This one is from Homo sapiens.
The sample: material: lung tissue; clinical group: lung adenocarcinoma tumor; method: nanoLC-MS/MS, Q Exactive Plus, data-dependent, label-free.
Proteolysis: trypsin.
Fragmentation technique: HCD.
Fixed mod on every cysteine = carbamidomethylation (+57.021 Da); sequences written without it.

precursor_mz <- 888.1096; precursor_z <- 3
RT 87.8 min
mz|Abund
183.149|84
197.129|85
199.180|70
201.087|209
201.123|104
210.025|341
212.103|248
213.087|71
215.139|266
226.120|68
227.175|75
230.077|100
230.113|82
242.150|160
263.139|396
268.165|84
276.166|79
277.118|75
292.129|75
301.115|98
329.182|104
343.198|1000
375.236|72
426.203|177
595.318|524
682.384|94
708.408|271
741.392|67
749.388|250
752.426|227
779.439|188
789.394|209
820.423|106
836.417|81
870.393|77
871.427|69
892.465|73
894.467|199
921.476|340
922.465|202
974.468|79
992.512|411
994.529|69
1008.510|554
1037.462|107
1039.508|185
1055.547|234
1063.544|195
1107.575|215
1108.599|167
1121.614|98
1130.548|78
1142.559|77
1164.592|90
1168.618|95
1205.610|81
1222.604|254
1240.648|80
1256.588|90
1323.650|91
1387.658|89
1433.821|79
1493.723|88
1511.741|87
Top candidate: LQQEKEWLLAEETAATASAIEAMK picked at isotope +1
How sure: uncertain
Competing matches: LQQ(deam)EKEWLLAEETAATASAIEAMK (outside chance)
Precursor neutral mass: 2661.307 Da (M+1 peak)
Identified fragments, taking the likeliest candidate: y7 = 749.388; y8 = 820.423; y9 = 921.476; y10 = 992.512; y11 = 1063.544; y12 = 1164.592; y15 = 1493.723; b2 = 242.150; b8 = 1055.547; b9 = 1168.618